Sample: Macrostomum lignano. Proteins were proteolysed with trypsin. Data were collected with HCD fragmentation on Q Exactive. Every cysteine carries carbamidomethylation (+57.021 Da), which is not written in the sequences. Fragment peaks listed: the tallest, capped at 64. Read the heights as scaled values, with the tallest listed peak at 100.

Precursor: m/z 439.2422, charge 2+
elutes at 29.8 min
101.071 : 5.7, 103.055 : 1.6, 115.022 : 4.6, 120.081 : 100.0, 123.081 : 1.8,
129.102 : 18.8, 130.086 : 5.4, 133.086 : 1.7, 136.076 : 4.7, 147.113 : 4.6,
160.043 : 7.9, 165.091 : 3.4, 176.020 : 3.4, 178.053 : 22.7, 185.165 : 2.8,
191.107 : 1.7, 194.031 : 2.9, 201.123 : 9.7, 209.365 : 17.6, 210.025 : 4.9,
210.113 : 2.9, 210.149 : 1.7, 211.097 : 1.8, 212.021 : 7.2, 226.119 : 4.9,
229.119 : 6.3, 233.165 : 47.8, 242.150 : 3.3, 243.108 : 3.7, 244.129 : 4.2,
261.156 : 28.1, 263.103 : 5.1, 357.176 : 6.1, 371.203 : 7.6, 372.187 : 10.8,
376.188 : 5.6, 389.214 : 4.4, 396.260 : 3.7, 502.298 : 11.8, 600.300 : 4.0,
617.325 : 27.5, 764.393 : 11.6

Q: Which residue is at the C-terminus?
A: K, lysine.

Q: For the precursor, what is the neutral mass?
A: 876.470 Da, calculated as (m/z − 1.00728) × 2.

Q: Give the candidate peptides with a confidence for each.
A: LFDLQNK
Probability: 0.99

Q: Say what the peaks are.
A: imm Q 101.07; imm F 120.08; y1-H2O 129.10; y1-NH3 130.09; y1 147.11; DL-CO internal 201.12; DL internal 229.12; a2 233.17; LQ internal 242.15; QN internal 243.11; y2-NH3 244.13; FD internal 263.10; DLQ internal 357.18; y3-H2O 371.20; y3-NH3 372.19; b3 376.19; y3 389.21; y4 502.30; b5-NH3 600.30; b5 617.33; y6 764.39